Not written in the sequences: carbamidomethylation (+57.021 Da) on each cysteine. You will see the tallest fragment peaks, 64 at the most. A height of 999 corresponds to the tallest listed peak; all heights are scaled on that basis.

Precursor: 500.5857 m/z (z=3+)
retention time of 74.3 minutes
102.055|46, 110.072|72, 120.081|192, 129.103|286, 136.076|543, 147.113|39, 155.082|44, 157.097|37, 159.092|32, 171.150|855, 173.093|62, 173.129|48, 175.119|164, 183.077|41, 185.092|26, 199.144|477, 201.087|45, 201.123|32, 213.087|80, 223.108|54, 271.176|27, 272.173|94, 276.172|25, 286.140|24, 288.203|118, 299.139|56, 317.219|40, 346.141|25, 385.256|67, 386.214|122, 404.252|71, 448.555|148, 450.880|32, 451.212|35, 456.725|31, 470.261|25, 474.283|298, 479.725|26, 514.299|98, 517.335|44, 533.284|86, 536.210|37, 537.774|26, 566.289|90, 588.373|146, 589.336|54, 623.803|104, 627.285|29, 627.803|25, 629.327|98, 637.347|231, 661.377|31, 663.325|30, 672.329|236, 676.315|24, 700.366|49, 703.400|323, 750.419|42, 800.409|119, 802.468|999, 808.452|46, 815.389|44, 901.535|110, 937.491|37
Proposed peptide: (carb)-LPDGHEFKFPNR
Probability: 85%
Modified residues: carbamylation on the N-terminus | Formula: C68H98N20O19 | Monoisotopic mass: 1498.7317 Da | Precursor mass error: +2.4 ppm | Explained intensity: 24% | Backbone bonds with an ion: 10 of 11 | Protein match: Galectin-1 (Lgals1, P16045) | Residues: 101-112 | Residues the ladder does not order: P10-N11
Fragment assignments:
* 129.103 = a1
* 672.329 = y11 2+
* 120.081 = immonium F
* 175.119 = y1
* 448.555 = y11 3+
* 386.214 = y3
* 623.803 = y10 2+
* 566.289 = y9 2+
* 533.284 = y4
* 110.072 = immonium H
* 808.452 = y6
* 102.055 = immonium E
* 937.491 = y7
* 536.210 = int PDGHE
* 157.097 = b1
* 661.377 = y5
* 663.325 = b11 2+
* 537.774 = y8 2+

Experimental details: The sample was taken from Mus musculus. Recorded for this sample: genotype: wild type; health: healthy. The peptides come from proteins digested with trypsin. Acquired on Q Exactive HF-X with HCD.